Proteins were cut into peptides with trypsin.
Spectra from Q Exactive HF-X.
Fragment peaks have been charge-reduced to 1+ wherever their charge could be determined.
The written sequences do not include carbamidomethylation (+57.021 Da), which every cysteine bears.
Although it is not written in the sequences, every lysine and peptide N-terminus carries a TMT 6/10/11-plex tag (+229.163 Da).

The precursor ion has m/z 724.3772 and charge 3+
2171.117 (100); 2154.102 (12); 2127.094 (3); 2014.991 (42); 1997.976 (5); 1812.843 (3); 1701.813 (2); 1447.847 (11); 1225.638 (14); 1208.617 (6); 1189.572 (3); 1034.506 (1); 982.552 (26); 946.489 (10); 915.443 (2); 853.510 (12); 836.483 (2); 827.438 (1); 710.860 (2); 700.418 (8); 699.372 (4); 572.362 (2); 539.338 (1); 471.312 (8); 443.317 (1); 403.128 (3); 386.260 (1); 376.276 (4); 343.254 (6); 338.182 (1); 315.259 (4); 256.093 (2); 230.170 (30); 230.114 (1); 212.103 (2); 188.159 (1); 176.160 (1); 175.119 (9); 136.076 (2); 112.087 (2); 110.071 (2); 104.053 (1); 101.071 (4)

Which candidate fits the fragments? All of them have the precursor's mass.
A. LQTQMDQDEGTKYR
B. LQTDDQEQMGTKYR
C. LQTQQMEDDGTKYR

LQTQMDQDEGTKYR (A).

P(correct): 99%
Peak assignments: 175.119 (y1) | 338.182 (y2) | 853.510 (y5) | 982.552 (y6) | 1225.638 (y8) | 343.254 (b1) | 471.312 (b2) | 572.362 (b3) | 700.418 (b4) | 946.489 (b6) | 1189.572 (b8) | 836.483 (y5-NH3) | 1208.617 (y8-NH3) | 315.259 (a1) | 443.317 (a2) | 2171.117 (prec) | 101.071 (Q immonium) | 104.053 (M immonium) | 112.087 (R-NH3 immonium) | 136.076 (Y immonium) | 230.170 (cleaved tag)